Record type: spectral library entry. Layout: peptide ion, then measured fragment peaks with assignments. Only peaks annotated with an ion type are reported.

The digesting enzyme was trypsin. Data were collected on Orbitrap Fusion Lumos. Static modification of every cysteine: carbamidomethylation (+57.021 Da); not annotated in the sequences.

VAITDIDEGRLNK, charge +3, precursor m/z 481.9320
[831.434,1.000] = y7, [143.118,0.685] = a2, [580.801,0.602] = y10^2, [171.113,0.467] = b2, [129.102,0.467] = y1-H2O, [716.406,0.462] = y6, [1059.545,0.445] = y9, [1160.592,0.401] = y10
[201.124,0.389] = internal DI-CO, [944.518,0.362] = y8, [157.134,0.356] = internal AI-CO, [217.082,0.279] = internal TD, [472.762,0.254] = y8^2, [187.144,0.240] = internal IT-CO, [530.277,0.240] = y9^2, [587.364,0.233] = y5
[637.341,0.201] = y11^2, [147.113,0.183] = y1, [185.129,0.171] = internal AI, [330.167,0.167] = internal ITD, [814.409,0.165] = y7-NH3, [215.140,0.163] = internal IT, [672.862,0.138] = y12^2, [130.086,0.109] = y1-NH3
[312.157,0.109] = internal ITD-H2O, [261.158,0.101] = y2, [229.119,0.100] = internal DI, [189.087,0.098] = internal TD-CO
ID confidence: confident

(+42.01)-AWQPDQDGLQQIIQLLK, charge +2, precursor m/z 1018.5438
[159.091,1.000] = W immonium, [1608.888,0.399] = y14, [315.145,0.307] = internal WQ, [300.134,0.266] = b2, [501.342,0.192] = y4, [456.171,0.191] = internal PDQD, [341.146,0.174] = internal QPD, [1153.731,0.156] = y10
[614.422,0.148] = y5, [983.627,0.129] = y8, [373.281,0.118] = y3, [1268.764,0.116] = y11, [727.500,0.110] = y6, [855.559,0.094] = y7, [213.087,0.093] = internal PD, [355.234,0.083] = internal QII
[260.198,0.081] = y2, [242.150,0.080] = internal LQ, [484.310,0.075] = y4-NH3, [865.359,0.075] = b7-H2O, [1511.854,0.075] = y13, [966.593,0.073] = y8-NH3, [185.093,0.070] = internal PD-CO
ID confidence: confident

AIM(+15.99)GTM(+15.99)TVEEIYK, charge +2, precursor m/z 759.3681
[157.133,1.000] = a2, [129.102,0.791] = y1-H2O, [185.128,0.785] = b2, [147.112,0.702] = y1, [136.075,0.683] = Y immonium, [310.175,0.663] = y2, [881.459,0.484] = y7, [1122.570,0.472] = y10-CH4SO
[681.343,0.446] = y5, [1186.565,0.416] = y10, [1028.483,0.339] = y8, [130.086,0.336] = y1-NH3, [780.408,0.292] = y6, [964.496,0.259] = y8-CH4SO, [552.304,0.241] = y4, [332.164,0.234] = b3
ID confidence: confident

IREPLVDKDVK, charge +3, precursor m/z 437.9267
[129.102,1.000] = y1-H2O, [147.112,0.418] = y1, [609.371,0.377] = b5, [246.181,0.265] = y2, [130.086,0.237] = y1-NH3, [399.235,0.224] = b3, [496.288,0.215] = b4, [533.797,0.181] = b9^2
[604.330,0.173] = y5, [581.375,0.161] = a5, [823.471,0.149] = b7, [359.157,0.108] = internal DKD, [240.133,0.087] = b4-NH3^2, [703.405,0.084] = y6, [489.304,0.084] = y4, [248.648,0.083] = b4^2
[361.208,0.080] = y3
ID confidence: confident